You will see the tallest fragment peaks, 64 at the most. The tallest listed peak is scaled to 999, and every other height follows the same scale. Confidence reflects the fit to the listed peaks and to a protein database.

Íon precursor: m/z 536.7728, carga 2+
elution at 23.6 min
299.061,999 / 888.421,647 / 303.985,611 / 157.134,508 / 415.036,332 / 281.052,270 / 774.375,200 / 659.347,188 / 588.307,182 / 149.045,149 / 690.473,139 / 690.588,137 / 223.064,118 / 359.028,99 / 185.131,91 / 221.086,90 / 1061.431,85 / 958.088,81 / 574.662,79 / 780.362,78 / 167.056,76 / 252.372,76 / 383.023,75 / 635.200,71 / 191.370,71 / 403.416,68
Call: AINDANVAER, 90%
Modifications: none; Calculated monoisotopic mass: 1071.5309 Da; Explained intensity: 33%; Bonds covered: 4 of 9; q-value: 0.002; From protein: Alpha-mannosidase 2x isoform X1 (man2a2, A0AC58IXE3); Residues whose order the peaks leave open: A1-I2, N6-R10
Fragment assignments: 157.134 is a2, 185.131 is b2, 588.307 is y5, 659.347 is y6, 774.375 is y7, 888.421 is y8

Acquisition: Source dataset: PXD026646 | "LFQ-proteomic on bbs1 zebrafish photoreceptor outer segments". Species: Danio rerio. Outer segments isolated from dissected retinae, sucrose gradient enrichment, iST kit digestion (trypsin), iRT spike-in; nanoLC C18 (M-Class) on Q Exactive HF-X, DDA top20 HCD, label-free quantification. Sample details: material: photoreceptor outer segments (retina); genotype: wild type sibling; time: adult, 5 months; extract: sucrose gradient enriched outer segments. Proteins were digested with trypsin. Fragmentation was carried out by HCD.